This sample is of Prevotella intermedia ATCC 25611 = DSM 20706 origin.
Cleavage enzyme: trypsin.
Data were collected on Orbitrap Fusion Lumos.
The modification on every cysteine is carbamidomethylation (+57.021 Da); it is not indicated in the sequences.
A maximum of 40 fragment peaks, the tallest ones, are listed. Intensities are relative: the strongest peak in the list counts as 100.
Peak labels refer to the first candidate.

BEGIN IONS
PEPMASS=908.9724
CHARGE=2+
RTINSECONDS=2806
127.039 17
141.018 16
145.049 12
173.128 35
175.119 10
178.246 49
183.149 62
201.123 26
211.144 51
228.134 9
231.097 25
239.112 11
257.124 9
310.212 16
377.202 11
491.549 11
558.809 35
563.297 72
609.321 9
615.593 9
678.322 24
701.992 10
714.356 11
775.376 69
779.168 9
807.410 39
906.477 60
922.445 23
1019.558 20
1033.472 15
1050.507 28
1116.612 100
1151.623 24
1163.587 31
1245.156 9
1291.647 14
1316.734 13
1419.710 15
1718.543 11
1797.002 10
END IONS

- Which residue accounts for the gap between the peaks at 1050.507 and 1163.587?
  The spacing comes out at 113.080. That corresponds to leucine or isoleucine (L/I), residue mass 113.084.

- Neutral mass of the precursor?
  Evaluating 2 × (m/z − 1.00728) gives 1815.930 Da.

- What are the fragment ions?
  - y1, 175.119
- y5, 563.297
- y6, 678.322
- y7, 775.376
- y8, 922.445
- y9-NH3, 1033.472
- y9, 1050.507
- y10, 1163.587
- y11, 1291.647
- y12, 1419.710

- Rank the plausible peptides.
  GLVQQQIQFPDGSMIR, 0.99

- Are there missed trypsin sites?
  Count: 0.

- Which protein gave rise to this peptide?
  Peptidase S41 (CUC04_01485, A0A2G9IEL8), residues 327 to 342; number of other genes with the same peptide: 12.

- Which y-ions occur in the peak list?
  y1, y5, y6, y7, y8, y9, y10, y11 and y12.

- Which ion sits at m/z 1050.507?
  m/z 1050.507 corresponds to y9, i.e. the last 9 residues (QFPDGSMIR), charge 1+.